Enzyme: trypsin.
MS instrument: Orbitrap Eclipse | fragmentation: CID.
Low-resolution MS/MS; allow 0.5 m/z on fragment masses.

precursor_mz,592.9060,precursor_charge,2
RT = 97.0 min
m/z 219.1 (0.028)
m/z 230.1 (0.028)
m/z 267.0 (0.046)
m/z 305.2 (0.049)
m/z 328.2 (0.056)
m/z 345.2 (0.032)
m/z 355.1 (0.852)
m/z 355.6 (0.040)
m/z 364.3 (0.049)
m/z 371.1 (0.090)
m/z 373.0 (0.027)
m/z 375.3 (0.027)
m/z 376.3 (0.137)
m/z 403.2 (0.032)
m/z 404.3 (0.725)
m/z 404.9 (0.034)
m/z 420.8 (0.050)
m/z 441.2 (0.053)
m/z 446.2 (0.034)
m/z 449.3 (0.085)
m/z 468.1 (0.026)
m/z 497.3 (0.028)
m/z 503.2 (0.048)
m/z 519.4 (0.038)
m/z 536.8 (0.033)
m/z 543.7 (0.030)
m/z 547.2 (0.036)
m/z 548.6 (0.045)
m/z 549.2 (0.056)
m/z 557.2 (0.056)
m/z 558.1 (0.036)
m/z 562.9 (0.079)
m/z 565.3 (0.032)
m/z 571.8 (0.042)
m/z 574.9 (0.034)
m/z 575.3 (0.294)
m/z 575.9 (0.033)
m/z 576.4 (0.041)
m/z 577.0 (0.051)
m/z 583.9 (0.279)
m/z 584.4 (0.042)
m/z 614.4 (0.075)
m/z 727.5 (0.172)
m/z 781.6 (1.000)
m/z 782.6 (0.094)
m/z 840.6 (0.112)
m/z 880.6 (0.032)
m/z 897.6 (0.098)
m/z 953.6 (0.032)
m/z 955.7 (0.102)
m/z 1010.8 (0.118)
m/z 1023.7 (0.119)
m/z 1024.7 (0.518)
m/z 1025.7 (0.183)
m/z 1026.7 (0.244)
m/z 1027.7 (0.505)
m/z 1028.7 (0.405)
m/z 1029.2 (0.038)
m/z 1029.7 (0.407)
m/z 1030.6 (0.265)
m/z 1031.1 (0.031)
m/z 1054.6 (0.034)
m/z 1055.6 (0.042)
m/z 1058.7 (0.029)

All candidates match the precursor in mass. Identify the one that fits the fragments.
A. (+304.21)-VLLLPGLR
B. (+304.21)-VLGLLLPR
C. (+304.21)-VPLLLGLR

C, (+304.21)-VPLLLGLR.

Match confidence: very strong
Annotation: [(345.2, "y3"), (781.6, "y7"), (404.3, "b1"), (614.4, "b3"), (727.5, "b4"), (840.6, "b5"), (897.6, "b6"), (1010.8, "b7"), (328.2, "y3-NH3"), (441.2, "y4-NH3"), (376.3, "a1"), (583.9, "precursor-H2O²⁺"), (782.6, "y7 isotope")]